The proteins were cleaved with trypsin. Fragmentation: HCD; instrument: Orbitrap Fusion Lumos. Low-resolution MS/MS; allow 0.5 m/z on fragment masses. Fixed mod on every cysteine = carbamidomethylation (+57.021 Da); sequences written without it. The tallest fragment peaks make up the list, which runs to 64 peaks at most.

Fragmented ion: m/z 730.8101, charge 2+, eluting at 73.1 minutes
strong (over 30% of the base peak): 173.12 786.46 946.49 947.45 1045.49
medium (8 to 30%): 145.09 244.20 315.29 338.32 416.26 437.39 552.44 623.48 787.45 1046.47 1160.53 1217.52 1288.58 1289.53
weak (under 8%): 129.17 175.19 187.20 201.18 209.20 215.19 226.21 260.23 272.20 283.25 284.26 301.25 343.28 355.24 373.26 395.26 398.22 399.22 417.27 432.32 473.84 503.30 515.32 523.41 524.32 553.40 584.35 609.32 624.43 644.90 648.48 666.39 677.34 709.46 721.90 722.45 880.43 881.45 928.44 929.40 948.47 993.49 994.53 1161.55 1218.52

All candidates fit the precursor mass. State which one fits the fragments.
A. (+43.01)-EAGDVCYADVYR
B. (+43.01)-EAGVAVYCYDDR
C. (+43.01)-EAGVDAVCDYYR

(+43.01)-EAGDVCYADVYR (A). How many b and y ions match? 20 for A, 9 for B and 13 for C.

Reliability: 85%
Ion assignments: 946.49 [y7], 786.46 [y6], 173.12 [b1], 947.45 [y7 M+1], 1045.49 [y8], 244.20 [b2], 623.48 [y5], 1288.58 [y11], 416.26 [b4], 1217.52 [y10], 552.44 [y4], 1160.53 [y9], 338.32 [y2], 437.39 [y3], 1046.47 [y8 M+1], 145.09 [a1], 787.45 [y6 M+1], 1289.53 [y11 M+1], 523.41 [y8++], 175.19 [y1], 515.32 [b5], 1218.52 [y10 M+1], 473.84 [y7++], 624.43 [y5 M+1], 929.40 [y7-NH3], 301.25 [b3], 1161.55 [y9 M+1], 283.25 [b3-H2O], 398.22 [b4-H2O], 721.90 [precursor-H2O++], 417.27 [b4 M+1], 644.90 [y11++], 553.40 [y4 M+1], 928.44 [y7-H2O], 609.32 [y10++], 226.21 [b2-H2O]